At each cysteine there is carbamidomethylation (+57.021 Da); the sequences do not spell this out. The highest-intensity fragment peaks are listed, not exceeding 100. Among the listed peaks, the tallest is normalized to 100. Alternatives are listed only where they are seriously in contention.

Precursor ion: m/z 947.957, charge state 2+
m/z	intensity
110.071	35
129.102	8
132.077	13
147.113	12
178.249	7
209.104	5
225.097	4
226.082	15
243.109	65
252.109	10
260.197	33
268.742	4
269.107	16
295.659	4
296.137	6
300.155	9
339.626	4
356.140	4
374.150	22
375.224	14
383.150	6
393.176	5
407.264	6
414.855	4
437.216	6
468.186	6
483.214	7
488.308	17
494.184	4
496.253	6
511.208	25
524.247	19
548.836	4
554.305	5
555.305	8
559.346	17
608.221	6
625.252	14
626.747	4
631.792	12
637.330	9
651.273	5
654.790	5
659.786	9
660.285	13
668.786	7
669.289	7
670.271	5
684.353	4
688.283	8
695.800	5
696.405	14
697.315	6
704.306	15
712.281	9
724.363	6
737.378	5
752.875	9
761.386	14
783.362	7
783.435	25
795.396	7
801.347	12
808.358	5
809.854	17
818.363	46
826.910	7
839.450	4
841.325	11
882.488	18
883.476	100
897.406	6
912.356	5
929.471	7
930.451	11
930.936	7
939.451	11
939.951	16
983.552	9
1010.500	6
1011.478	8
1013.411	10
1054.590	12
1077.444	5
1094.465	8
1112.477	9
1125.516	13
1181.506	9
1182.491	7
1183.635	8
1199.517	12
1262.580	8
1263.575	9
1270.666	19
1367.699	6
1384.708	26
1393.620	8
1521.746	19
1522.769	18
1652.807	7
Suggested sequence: NQMHNSEATVSHALDIK
Match confidence: 0.99
Calculated monoisotopic mass: 1893.9003 Da
Cleavages seen: 15 of 16
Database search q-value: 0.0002
Neutral mass: 1893.899 Da
Peaks accounted for: 110.071 [immonium H], 129.102 [y(1)-H2O], 147.113 [y(1)], 209.104 [internal HA], 225.097 [b(2)-H2O], 226.082 [b(2)-NH3], 243.109 [b(2)], 252.109 [internal HN], 260.197 [y(2)], 269.107 [internal MH], 296.137 [internal SHA], 300.155 [internal ALD], 356.140 [b(3)-H2O], 374.150 [b(3)], 375.224 [y(3)], 383.150 [internal MHN], 437.216 [internal HALD], 468.186 [internal HNSE], 483.214 [a(4)], 488.308 [y(4)], 494.184 [b(4)-NH3], 511.208 [b(4)], 559.346 [y(5)], 608.221 [b(5)-NH3], 625.252 [b(5)], 659.786 [b(12)-H2O^2], 660.285 [b(12)-H2O^2 M+1], 668.786 [b(12)^2], 669.289 [b(12)^2 M+1], 695.800 [b(13)-NH3^2], 696.405 [y(6)], 704.306 [b(13)^2], 712.281 [b(6)], 752.875 [y(14)-NH3^2], 761.386 [y(14)^2], 783.435 [y(7)], 809.854 [b(15)-NH3^2], 818.363 [b(15)^2], 826.910 [y(15)^2], 841.325 [b(7)], 912.356 [b(8)], 939.451 [prec-NH3^2], 939.951 [prec-NH3^2 M+1], 983.552 [y(9)], 1013.411 [b(9)], 1054.590 [y(10)], 1094.465 [b(10)-H2O], 1112.477 [b(10)], 1181.506 [b(11)-H2O], 1182.491 [b(11)-NH3], 1183.635 [y(11)], 1199.517 [b(11)], 1270.666 [y(12)], 1384.708 [y(13)], 1652.807 [y(15)]

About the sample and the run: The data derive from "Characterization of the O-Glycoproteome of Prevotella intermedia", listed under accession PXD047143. The sample analysed here came from Prevotella intermedia ATCC 25611 = DSM 20706. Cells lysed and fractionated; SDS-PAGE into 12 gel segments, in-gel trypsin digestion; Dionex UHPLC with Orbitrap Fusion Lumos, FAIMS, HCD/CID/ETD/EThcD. Recorded for this sample: strain: ATCC 25611. Cleavage enzyme: trypsin. Data acquired on Orbitrap Fusion Lumos.